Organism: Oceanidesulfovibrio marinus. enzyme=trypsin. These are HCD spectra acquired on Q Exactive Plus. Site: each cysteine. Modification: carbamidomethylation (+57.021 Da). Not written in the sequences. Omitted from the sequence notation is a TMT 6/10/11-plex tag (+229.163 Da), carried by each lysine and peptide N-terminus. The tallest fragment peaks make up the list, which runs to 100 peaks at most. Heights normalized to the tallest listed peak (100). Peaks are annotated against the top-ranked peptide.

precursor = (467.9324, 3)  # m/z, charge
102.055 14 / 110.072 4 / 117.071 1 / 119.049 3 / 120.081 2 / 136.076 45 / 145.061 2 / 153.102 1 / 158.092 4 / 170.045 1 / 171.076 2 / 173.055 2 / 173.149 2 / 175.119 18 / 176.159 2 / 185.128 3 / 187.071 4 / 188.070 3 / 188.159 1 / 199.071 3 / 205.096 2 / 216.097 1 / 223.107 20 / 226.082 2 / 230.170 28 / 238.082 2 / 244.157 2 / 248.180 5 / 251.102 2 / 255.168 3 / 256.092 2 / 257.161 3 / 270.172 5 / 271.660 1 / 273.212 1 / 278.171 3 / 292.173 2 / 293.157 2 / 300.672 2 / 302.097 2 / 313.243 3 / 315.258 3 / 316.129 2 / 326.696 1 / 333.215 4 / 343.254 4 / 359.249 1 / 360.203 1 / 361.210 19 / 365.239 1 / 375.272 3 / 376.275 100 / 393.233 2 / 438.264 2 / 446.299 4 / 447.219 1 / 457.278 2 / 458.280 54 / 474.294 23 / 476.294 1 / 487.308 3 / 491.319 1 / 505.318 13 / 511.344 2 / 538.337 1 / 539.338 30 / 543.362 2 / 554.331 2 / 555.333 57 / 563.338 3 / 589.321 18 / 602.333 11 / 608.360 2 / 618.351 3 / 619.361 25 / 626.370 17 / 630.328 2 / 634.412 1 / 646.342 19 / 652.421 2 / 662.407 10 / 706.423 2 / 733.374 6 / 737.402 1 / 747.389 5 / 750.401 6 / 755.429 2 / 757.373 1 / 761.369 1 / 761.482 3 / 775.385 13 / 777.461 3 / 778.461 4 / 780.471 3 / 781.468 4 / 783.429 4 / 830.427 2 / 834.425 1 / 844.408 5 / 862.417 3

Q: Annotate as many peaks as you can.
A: 376.28 = y_1, 555.33 = b_3, 458.28 = b_2, 230.17 = whole tag, 619.36 = y_3, 102.06 = imm E, 505.32 = y_2, 602.33 = y_3-NH3, 733.37 = y_4-NH3, 750.40 = y_4, 343.25 = b_1, 783.43 = b_5, 487.31 = y_2-H2O, 315.26 = a_1, 755.43 = a_5, 244.16 = y_2-H2O^2+, 830.43 = y_5-NH3, 359.25 = y_1-NH3

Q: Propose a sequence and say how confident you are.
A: IDPPMNEK (very strong)

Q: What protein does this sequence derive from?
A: (Fe-S)-binding protein (DQK91_17340, A0A6P1ZEM3), residues 238 to 245.

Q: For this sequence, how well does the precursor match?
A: The calculated m/z comes out at 467.9319, for an error of +1.0 ppm.